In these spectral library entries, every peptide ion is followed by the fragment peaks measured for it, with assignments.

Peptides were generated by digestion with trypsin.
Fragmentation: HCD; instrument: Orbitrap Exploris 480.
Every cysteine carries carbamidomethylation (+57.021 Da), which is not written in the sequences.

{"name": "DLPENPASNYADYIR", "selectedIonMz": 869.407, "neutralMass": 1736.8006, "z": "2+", "data": {"120.081": 2,"129.102": 2,"136.075": [4, "imm. Y"],"141.102": [2, "internal PA-CO"],"147.112": 1,"169.097": [2, "internal PA"],"175.119": [13, "y1"],"199.108": [12, "internal PE-CO"],"201.123": [19, "a2"],"212.103": [2, "internal NP"],"226.118": 2,"227.102": [39, "internal PE"],"229.118": [7, "b2"],"244.095": [1, "internal EN"],"244.129": 3,"245.128": 2,"278.113": [2, "internal NY"],"283.142": [2, "internal NPA"],"288.203": [4, "y2"],"308.160": [1, "b3-H2O"],"313.150": 9,"316.164": 2,"323.135": [2, "internal PEN-H2O"],"326.171": [4, "b3"],"332.161": 2,"340.186": [1, "internal LPE"],"341.145": [70, "internal PEN"],"375.202": 4,"438.197": [2, "internal PENP"],"451.268": [11, "y3"],"455.214": [4, "b4"],"456.171": 2,"481.238": 2,"492.209": 2,"509.237": [4, "internal PENPA"],"524.233": 3,"541.260": [2, "a5"],"552.230": [3, "b5-NH3"],"559.261": 2,"566.292": [6, "y4"],"569.257": [4, "b5"],"585.281": [7, "y10++"],"596.272": 1,"637.331": [9, "y5"],"642.301": [5, "y11++"],"642.813": 4,"644.299": 8,"691.889": 5,"720.326": [2, "b7-NH3"],"737.346": [2, "b7"],"738.326": 2,"746.346": [2, "y13-H2O++"],"746.844": [6, "y13-NH3++"],"747.341": [6, "y13-NH3++ isotope"],"749.403": 2,"755.176": 2,"755.351": [35, "y13++"],"755.851": [35, "y13++ isotope"],"771.414": 2,"780.332": 2,"797.386": 2,"800.395": [9, "y6"],"810.367": 2,"846.884": 2,"852.391": 5,"853.372": 2,"860.434": 2,"861.445": 2,"861.928": 2,"893.407": 2,"897.407": [2, "y7-NH3"],"914.435": [13, "y7"],"916.440": 1,"1001.467": [21, "y8"],"1021.458": 3,"1059.443": 2,"1072.510": [10, "y9"],"1106.560": 3,"1116.521": 3,"1117.517": 4,"1132.496": 2,"1149.516": 3,"1151.552": [2, "y10-H2O"],"1152.537": [2, "y10-NH3"],"1169.557": [100, "y10"],"1172.540": 2,"1173.571": 3,"1262.608": 3,"1266.581": [2, "y11-NH3"],"1283.596": [24, "y11"],"1287.616": 2,"1313.649": 2,"1394.635": [2, "y12-H2O"],"1395.641": [2, "y12-H2O isotope"],"1412.645": [7, "y12"],"1413.642": [7, "y12 isotope"],"1423.606": 9,"1425.676": 4,"1496.718": 2,"1509.696": [9, "y13"]}}
Assignment confidence: confident, 99%

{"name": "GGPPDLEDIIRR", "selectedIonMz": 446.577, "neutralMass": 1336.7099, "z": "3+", "data": {"101.071": 4,"102.055": [2, "imm. E"],"110.072": 3,"112.087": [2, "imm. R-NH3"],"115.050": [10, "b2"],"120.081": 7,"127.087": 5,"129.102": 8,"136.076": 12,"143.118": 11,"147.113": 3,"149.024": 3,"149.045": 9,"150.046": 3,"155.082": 2,"157.134": 4,"159.077": 3,"159.093": 5,"166.053": 5,"167.037": 2,"167.055": 10,"170.061": 3,"171.113": 5,"173.128": 33,"173.146": 2,"175.119": [16, "y1"],"185.130": 2,"185.166": 3,"187.109": 3,"187.145": 2,"201.123": 12,"205.098": 2,"212.103": [5, "b3"],"213.088": 4,"215.102": 4,"215.140": 2,"223.073": 6,"225.045": 2,"229.119": 2,"230.079": 2,"235.116": 2,"235.146": 3,"246.157": 2,"248.162": 2,"249.160": 5,"253.129": 4,"254.151": 2,"272.164": 3,"279.197": [13, "y4++"],"294.113": 2,"301.114": 2,"336.714": [2, "y5++"],"341.019": 5,"342.017": 15,"343.016": 8,"353.221": 4,"359.028": 28,"360.028": 64,"361.026": 34,"376.213": [2, "y9+++"],"385.255": 7,"393.227": 3,"408.154": 5,"408.563": [12, "y10+++"],"428.254": 2,"429.090": 2,"430.088": 15,"457.774": [17, "y7++"],"472.293": 2,"492.296": 3,"511.301": 2,"515.286": [9, "y8++"],"521.242": 4,"529.311": 8,"532.283": 4,"537.280": 2,"537.796": 2,"538.281": 7,"547.287": 2,"555.309": 3,"557.395": [4, "y4"],"563.813": [100, "y9++"],"568.306": 4,"570.247": 2,"607.329": 3,"608.265": 2,"612.339": [12, "y10++"],"613.351": 3,"616.367": 3,"618.367": 2,"619.827": 2,"667.292": [5, "internal PPDLED"],"678.354": 9,"696.319": 3,"707.392": 3,"723.353": 2,"793.379": 9,"794.400": 3,"952.517": 3,"961.511": 3}}
Assignment confidence: confident, 99%

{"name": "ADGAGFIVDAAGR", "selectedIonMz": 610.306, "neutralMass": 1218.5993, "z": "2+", "data": {"101.071": [5, "internal GA-CO"],"110.071": 4,"120.081": [20, "imm. F"],"129.065": [5, "internal GA"],"129.102": 11,"130.065": 8,"132.081": 12,"136.075": 10,"141.066": 8,"141.102": 70,"143.118": 13,"147.112": 6,"157.133": 7,"159.076": [8, "a2"],"159.092": 13,"171.113": 9,"173.128": 5,"175.118": [8, "y1"],"177.101": [5, "internal GF-CO"],"185.128": 6,"186.088": [4, "internal GAG"],"186.122": 10,"187.071": [14, "b2"],"187.087": 15,"198.088": 3,"199.071": 3,"199.181": 4,"201.123": 5,"204.134": 9,"205.096": [4, "internal GF"],"213.087": 4,"214.119": 4,"232.140": [6, "y2"],"242.150": 8,"244.092": [57, "b3"],"249.159": 4,"254.150": 4,"258.123": 4,"263.103": 4,"269.124": 15,"270.108": 4,"272.175": 42,"276.134": [3, "internal AGF"],"287.133": [12, "a4"],"297.120": [5, "b4-H2O"],"300.170": 43,"301.113": [7, "internal DGAG"],"303.178": [7, "y3"],"305.160": 10,"315.129": [10, "b4"],"319.160": 11,"326.144": 5,"327.131": 4,"333.154": [7, "internal GAGF"],"354.140": [6, "b5-H2O"],"371.206": 4,"372.151": [6, "b5"],"374.214": [27, "y4"],"399.165": 4,"417.174": 7,"418.244": 5,"432.244": 6,"446.244": 4,"448.180": 6,"473.210": 5,"474.203": 4,"488.197": 4,"489.240": [34, "y5"],"491.224": [10, "a6"],"501.205": [8, "b6-H2O"],"503.281": 9,"519.217": [12, "b6"],"588.309": [89, "y6"],"601.291": 7,"602.329": 5,"604.317": 5,"618.309": 8,"632.305": [7, "b7"],"701.393": [100, "y7"],"715.410": 7,"716.311": 4,"719.353": 17,"829.398": 4,"830.391": 7,"831.407": 6,"844.453": 7,"848.443": 41,"849.427": 17,"901.426": 6,"905.481": [95, "y9"],"919.435": 99,"976.518": [9, "y10"],"977.500": 5,"992.503": 4,"1005.563": 5,"1033.530": [17, "y11"],"1034.499": 12,"1048.499": 5,"1049.489": 4,"1105.515": 14}}
Assignment confidence: confident, 99%

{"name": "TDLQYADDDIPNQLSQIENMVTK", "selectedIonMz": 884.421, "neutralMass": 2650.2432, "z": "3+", "data": {"101.071": [15, "imm. Q"],"129.103": [5, "y1-H2O"],"147.113": [14, "y1"],"212.103": [31, "internal PN"],"216.098": 22,"217.081": [17, "b2"],"229.130": 25,"242.150": [17, "internal LQ"],"243.107": [5, "internal NQ"],"248.160": [28, "y2"],"272.172": 13,"287.171": 6,"312.163": 5,"315.165": 7,"323.135": 7,"329.181": [7, "internal QLS"],"330.166": [15, "b3"],"340.161": [63, "internal PNQ"],"346.088": [6, "internal DDD"],"347.189": 5,"347.236": 12,"357.174": [6, "internal DLQ"],"373.219": 24,"408.226": 5,"412.180": 13,"417.125": [7, "internal ADDD"],"425.253": 5,"427.255": 5,"430.190": 24,"440.215": [6, "b4-H2O"],"453.245": [16, "internal IPNQ"],"458.224": [29, "b4"],"459.234": 5,"478.269": [8, "y4"],"486.300": 6,"501.268": 8,"511.251": 10,"525.268": [6, "y9++"],"529.261": 27,"530.209": 4,"540.275": [8, "internal PNQLS"],"543.280": 7,"557.342": 11,"580.188": 11,"592.312": [17, "y5"],"604.267": 5,"614.350": 6,"621.287": [24, "b5"],"624.338": 8,"628.381": 14,"642.345": 32,"650.321": 5,"665.271": 5,"668.339": [8, "internal PNQLSQ"],"675.296": [4, "b6-NH3"],"692.328": [14, "b6"],"693.275": 8,"703.323": 7,"708.245": 4,"721.354": [45, "y6"],"723.378": 5,"727.449": 8,"741.414": 24,"742.404": 7,"742.873": [17, "y13-NH3++"],"751.387": [52, "y13++"],"781.419": 6,"807.348": [8, "b7"],"814.479": 14,"821.330": 7,"834.439": [35, "y7"],"840.476": 7,"869.354": 5,"922.382": [5, "b8"],"929.503": 41,"945.471": [9, "y8-NH3"],"962.496": [23, "y8"],"1019.398": [8, "b9-H2O"],"1024.502": 6,"1028.571": 72,"1031.513": [4, "y9-H2O"],"1032.478": 10,"1037.403": [37, "b9"],"1049.529": [100, "y9"],"1122.500": [7, "a10"],"1123.520": 5,"1127.641": 60,"1132.479": [12, "b10-H2O"],"1145.563": 5,"1150.489": [38, "b10"],"1162.613": [33, "y10"],"1240.725": 57,"1273.648": [5, "y11-NH3"],"1290.664": [9, "y11"],"1339.803": 11,"1404.715": [7, "y12"],"1454.825": 18,"1484.733": [9, "y13-NH3"],"1485.757": 5,"1501.768": [31, "y13"]}}
Assignment confidence: confident, 99%

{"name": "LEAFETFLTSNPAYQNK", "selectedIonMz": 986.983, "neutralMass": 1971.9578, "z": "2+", "data": {"120.081": [20, "imm. F"],"129.103": [21, "y1-H2O"],"147.112": [20, "y1"],"175.119": 20,"191.116": [16, "internal AF-CO"],"205.064": 26,"215.140": [24, "a2"],"219.113": [16, "internal AF"],"229.220": 9,"241.592": 9,"243.107": [11, "internal QN"],"243.133": [54, "b2"],"245.075": 12,"261.156": [26, "y2"],"262.084": 13,"277.120": [12, "internal FE"],"314.170": [61, "b3"],"333.155": 10,"348.152": [17, "internal EAF"],"371.205": [12, "y3-H2O"],"372.185": [16, "y3-NH3"],"376.118": 11,"389.212": [33, "y3"],"421.173": 9,"425.211": 13,"433.242": [11, "a4"],"449.204": [10, "internal AFET"],"460.214": 11,"461.235": [20, "b4"],"477.199": [12, "internal EAFE"],"544.276": 14,"552.274": [36, "y4"],"562.286": 12,"580.209": 14,"590.292": 12,"646.314": 13,"660.342": 13,"661.353": 12,"673.319": [12, "b6-H2O"],"691.330": [28, "b6"],"709.359": 11,"720.366": [96, "y6"],"721.379": 20,"725.314": 10,"762.351": 16,"775.363": 10,"781.341": 9,"820.404": 12,"833.402": 15,"834.415": [40, "y7"],"838.389": [19, "b7"],"847.417": 10,"856.368": 11,"888.443": 13,"903.428": [40, "y8-H2O"],"921.440": [75, "y8"],"922.458": 15,"923.524": 35,"933.427": 11,"947.458": 11,"968.482": 14,"1004.460": 13,"1016.509": 30,"1017.519": 31,"1022.488": [99, "y9"],"1026.475": 10,"1034.516": [10, "b9-H2O"],"1115.571": 16,"1116.581": 26,"1117.569": [10, "y10-H2O"],"1135.567": [100, "y10"],"1235.597": [24, "b11-H2O"],"1278.652": 34,"1279.647": 59,"1282.641": [58, "y11"],"1321.640": 11,"1369.608": 22,"1383.686": [51, "y12"],"1391.713": 12,"1392.730": 19,"1497.738": 13,"1512.749": 33,"1659.798": [14, "y14"]}}
Assignment confidence: confident, 99%